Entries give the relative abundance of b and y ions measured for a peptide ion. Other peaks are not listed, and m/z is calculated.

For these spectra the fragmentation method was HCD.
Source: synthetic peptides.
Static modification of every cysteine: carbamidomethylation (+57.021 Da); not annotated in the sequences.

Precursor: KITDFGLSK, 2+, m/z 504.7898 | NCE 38
147.113; 100% [y1] | 234.145; 81% [y2] | 242.186; 12% [b2] | 276.163; 7% [y5++] | 347.229; 28% [y3] |
404.250; 23% [y4] | 458.261; 6% [b4] | 551.319; 43% [y5] | 662.351; 9% [b6] | 666.346; 11% [y6] |
767.393; 76% [y7] | 880.477; 25% [y8]

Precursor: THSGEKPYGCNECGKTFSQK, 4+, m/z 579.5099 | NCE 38
147.113; 20% [y1] | 239.114; 100% [b2] | 275.171; 6% [y2] | 326.146; 11% [b3] | 362.203; 19% [y3] |
369.182; 4% [b7++] | 383.167; 4% [b4] | 398.222; 2% [y7++] | 400.189; 1% [y10+++] | 478.237; 5% [y8++] |
479.225; 2% [b9++] | 509.272; 12% [y4] | 512.210; 13% [b5] | 559.240; 6% [b10++] | 559.245; 6% [y14+++] |
569.240; 1% [b15+++] | 599.780; 2% [y10++] | 610.320; 24% [y5] | 616.262; 4% [b11++] | 640.305; 6% [b6] |
679.795; 4% [y11++] | 680.783; 6% [b12++] | 692.975; 8% [y18+++] | 708.306; 17% [y12++] | 738.414; 3% [y6] |
789.309; 2% [b14++] | 789.837; 9% [y13++] | 795.436; 12% [y7] | 838.364; 18% [y14++] | 902.411; 2% [y15++] |
955.467; 9% [y8] | 957.442; 2% [b9] | 1084.509; 3% [y9] | 1198.552; 3% [y10] | 1415.604; 2% [y12]

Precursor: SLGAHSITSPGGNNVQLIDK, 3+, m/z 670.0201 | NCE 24
147.113; 6% [y1] | 201.123; 5% [b2] | 258.145; 1% [b3] | 262.140; 23% [y2] | 329.182; 1% [b4] |
375.224; 11% [y3] | 384.206; 1% [b8++] | 415.243; 2% [y7++] | 427.722; 2% [b9++] | 466.241; 4% [b5] |
472.264; 2% [y8++] | 476.248; 1% [b10++] | 488.308; 10% [y4] | 500.775; 1% [y9++] | 504.759; 3% [b11++] |
533.270; 3% [b12++] | 553.273; 3% [b6] | 577.812; 100% [y11++] | 590.291; 5% [b13++] | 616.366; 22% [y5] |
621.328; 12% [y12++] | 647.313; 14% [b14++] | 666.357; 7% [b7] | 696.847; 13% [b15++] | 715.435; 11% [y6] |
760.876; 6% [b16++] | 767.405; 12% [b8] | 817.418; 7% [b17++] | 829.478; 9% [y7] | 840.439; 1% [y16++] |
854.437; 32% [b9] | 873.960; 2% [b18++] | 904.469; 6% [y18++] | 943.521; 5% [y8] | 1000.542; 4% [y9] |
1008.511; 5% [b11] | 1057.564; 10% [y10] | 1065.532; 3% [b12] | 1154.616; 6% [y11] | 1179.575; 2% [b13] |
1241.648; 1% [y12]

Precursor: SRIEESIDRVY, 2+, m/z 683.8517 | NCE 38
182.081; 95% [y1] | 244.140; 26% [b2] | 281.150; 10% [y2] | 437.251; 85% [y3] | 486.267; 17% [b4] |
543.781; 69% [b9++] | 552.278; 18% [y4] | 593.315; 9% [b10++] | 615.310; 29% [b5] | 665.362; 11% [y5] |
702.342; 42% [b6] | 752.394; 46% [y6] | 815.426; 24% [b7] | 881.436; 45% [y7] | 930.453; 100% [b8] |
1010.479; 57% [y8] | 1123.563; 54% [y9]

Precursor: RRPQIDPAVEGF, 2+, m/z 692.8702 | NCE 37
166.086; 16% [y1] | 223.108; 8% [y2] | 313.210; 5% [b2] | 352.150; 3% [y3] | 383.720; 100% [b6++] |
410.262; 1% [b3] | 432.246; 3% [b7++] | 451.219; 3% [y4] | 467.764; 13% [b8++] | 517.299; 3% [b9++] |
538.321; 1% [b4] | 581.820; 7% [b10++] | 610.331; 4% [b11++] | 619.309; 23% [y6] | 651.405; 3% [b5] |
766.432; 41% [b6] | 934.522; 4% [b8]

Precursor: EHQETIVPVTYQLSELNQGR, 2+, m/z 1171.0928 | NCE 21
232.140; 3% [y2] | 267.109; 4% [b2] | 395.167; 5% [b3] | 474.242; 3% [y4] | 524.210; 11% [b4] |
587.326; 5% [y5] | 625.258; 6% [b5] | 716.369; 4% [y6] | 738.342; 28% [b6] | 803.401; 4% [y7] |
837.410; 100% [b7] | 1033.531; 8% [b9] | 1038.042; 10% [y18++] | 1044.543; 4% [y9] | 1134.579; 5% [b10] |
1308.654; 7% [y11] | 1504.775; 98% [y13] | 1603.844; 24% [y14] | 1716.928; 3% [y15] | 1817.976; 3% [y16] |
1947.018; 3% [y17]

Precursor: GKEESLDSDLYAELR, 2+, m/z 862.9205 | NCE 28
175.119; 21% [y1] | 186.124; 70% [b2] | 288.203; 50% [y2] | 315.166; 41% [b3] | 417.246; 14% [y3] |
444.209; 31% [b4] | 488.283; 28% [y4] | 531.241; 13% [b5] | 644.325; 20% [b6] | 651.346; 32% [y5] |
759.352; 24% [b7] | 764.430; 48% [y6] | 834.410; 10% [y14++] | 846.384; 5% [b8] | 879.457; 23% [y7] |
961.411; 11% [b9] | 966.489; 78% [y8] | 1074.495; 6% [b10] | 1081.516; 100% [y9] | 1194.600; 44% [y10] |
1237.558; 6% [b11] | 1281.632; 74% [y11] | 1308.595; 5% [b12] | 1410.675; 44% [y12] | 1437.638; 7% [b13] |
1539.717; 43% [y13] | 1550.722; 2% [b14]

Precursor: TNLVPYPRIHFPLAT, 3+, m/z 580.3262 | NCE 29
120.066; 9% [y1] | 191.103; 5% [y2] | 216.098; 57% [b2] | 329.182; 32% [b3] | 401.239; 26% [y4] |
428.250; 7% [b4] | 526.306; 7% [y9++] | 548.308; 11% [y5] | 596.335; 3% [b10++] | 607.838; 4% [y10++] |
656.364; 100% [y11++] | 669.870; 4% [b11++] | 705.898; 26% [y12++] | 718.396; 2% [b12++] | 762.440; 16% [y13++] |
774.938; 2% [b13++] | 810.456; 2% [b14++] | 819.462; 2% [y14++] | 1051.605; 11% [y9] | 1214.668; 2% [y10] |
1311.721; 11% [y11]

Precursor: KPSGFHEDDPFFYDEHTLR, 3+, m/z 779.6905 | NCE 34
157.097; 2% [b3++] | 175.119; 50% [y1] | 226.155; 18% [b2] | 263.658; 6% [y4++] | 288.203; 15% [y2] |
327.672; 5% [b6++] | 328.180; 6% [y5++] | 385.693; 7% [y6++] | 389.251; 22% [y3] | 392.193; 9% [b7++] |
449.706; 10% [b8++] | 467.225; 14% [y7++] | 507.220; 79% [b9++] | 517.277; 8% [b5] | 526.310; 47% [y4] |
540.759; 10% [y8++] | 555.746; 43% [b10++] | 614.293; 4% [y9++] | 629.280; 18% [b11++] | 654.336; 14% [b6] |
655.352; 67% [y5] | 662.820; 8% [y10++] | 702.815; 6% [b12++] | 770.379; 70% [y6] | 783.378; 5% [b7] |
898.405; 12% [b8] | 933.442; 100% [y7] | 1013.432; 50% [b9] | 1080.511; 75% [y8] | 1104.985; 3% [y18++] |
1227.579; 13% [y9] | 1257.553; 7% [b11] | 1324.632; 21% [y10]

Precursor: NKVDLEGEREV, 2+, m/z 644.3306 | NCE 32
243.145; 29% [b2] | 342.214; 27% [b3] | 403.230; 5% [y3] | 457.241; 7% [b4] | 521.270; 1% [b9++] |
532.273; 2% [y4] | 570.325; 3% [b5] | 585.791; 2% [b10++] | 587.309; 15% [y10++] | 589.294; 25% [y5] |
699.367; 2% [b6] | 718.337; 22% [y6] | 831.421; 38% [y7] | 946.448; 100% [y8] | 1045.516; 80% [y9] |
1173.611; 1% [y10]

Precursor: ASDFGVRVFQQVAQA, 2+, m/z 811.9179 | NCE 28
159.076; 3% [b2] | 218.114; 52% [y2] | 274.103; 9% [b3] | 289.151; 37% [y3] | 388.219; 8% [y4] |
421.172; 5% [b4] | 478.193; 5% [b5] | 516.278; 8% [y5] | 554.283; 15% [b10++] | 577.262; 5% [b6] |
618.312; 100% [b11++] | 644.336; 5% [y6] | 667.846; 44% [b12++] | 703.365; 26% [b13++] | 733.363; 11% [b7] |
767.394; 10% [b14++] | 832.431; 16% [b8] | 979.500; 26% [b9] | 1046.574; 6% [y9] | 1107.558; 35% [b10] |
1202.664; 5% [y11] | 1235.617; 48% [b11] | 1334.685; 70% [b12] | 1405.722; 69% [b13]

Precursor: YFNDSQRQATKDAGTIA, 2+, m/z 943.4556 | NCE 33
203.139; 23% [y2] | 311.139; 67% [b2] | 425.182; 14% [b3] | 432.245; 5% [y5] | 540.209; 22% [b4] |
547.272; 4% [y6] | 555.752; 3% [b9++] | 670.323; 9% [b11++] | 673.855; 24% [y13++] | 675.367; 19% [y7] |
727.837; 100% [b12++] | 763.355; 59% [b13++] | 776.415; 10% [y8] | 788.390; 17% [y15++] | 791.866; 25% [b14++] |
842.390; 36% [b15++] | 861.924; 11% [y16++] | 898.932; 26% [b16++] | 911.401; 37% [b7] | 1039.459; 31% [b8] |
1110.496; 70% [b9] | 1131.612; 9% [y11] | 1211.544; 81% [b10] | 1339.639; 41% [b11] | 1346.702; 11% [y13] |
1454.666; 38% [b12] | 1525.703; 6% [b13] | 1575.772; 9% [y15] | 1582.724; 9% [b14]

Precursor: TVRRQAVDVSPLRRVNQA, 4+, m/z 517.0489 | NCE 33
201.123; 18% [b2] | 218.114; 3% [y2] | 257.166; 18% [b4++] | 321.196; 7% [b5++] | 356.714; 4% [b6++] |
357.224; 2% [b3] | 371.544; 2% [b10+++] | 463.762; 100% [b8++] | 477.286; 9% [y8++] | 493.623; 6% [b13+++] |
513.296; 84% [b9++] | 520.802; 13% [y9++] | 545.657; 9% [b14+++] | 556.812; 47% [b10++] | 570.336; 93% [y10++] |
578.680; 6% [b15+++] | 587.326; 7% [y5] | 605.339; 5% [b11++] | 616.694; 55% [b16+++] | 627.849; 60% [y11++] |
659.380; 2% [b17+++] | 661.881; 3% [b12++] | 677.383; 22% [y12++] | 712.902; 13% [y13++] | 776.931; 6% [y14++]

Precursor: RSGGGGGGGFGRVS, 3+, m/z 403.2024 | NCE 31
106.050; 4% [y1] | 205.118; 2% [y2] | 208.106; 1% [b5++] | 236.617; 11% [b6++] | 244.140; 1% [b2] |
265.128; 19% [b7++] | 283.158; 16% [y5++] | 293.638; 7% [b8++] | 301.162; 1% [b3] | 311.669; 2% [y6++] |
322.149; 1% [b9++] | 340.180; 1% [y7++] | 358.183; 4% [b4] | 397.201; 7% [y9++] | 415.205; 17% [b5] |
418.241; 100% [y4] | 454.223; 1% [y11++] | 472.226; 30% [b6] | 502.244; 8% [b12++] | 529.248; 25% [b7] |
565.309; 27% [y5] | 586.269; 14% [b8] | 622.331; 18% [y6] | 643.291; 34% [b9] | 679.352; 9% [y7] |
736.374; 2% [y8]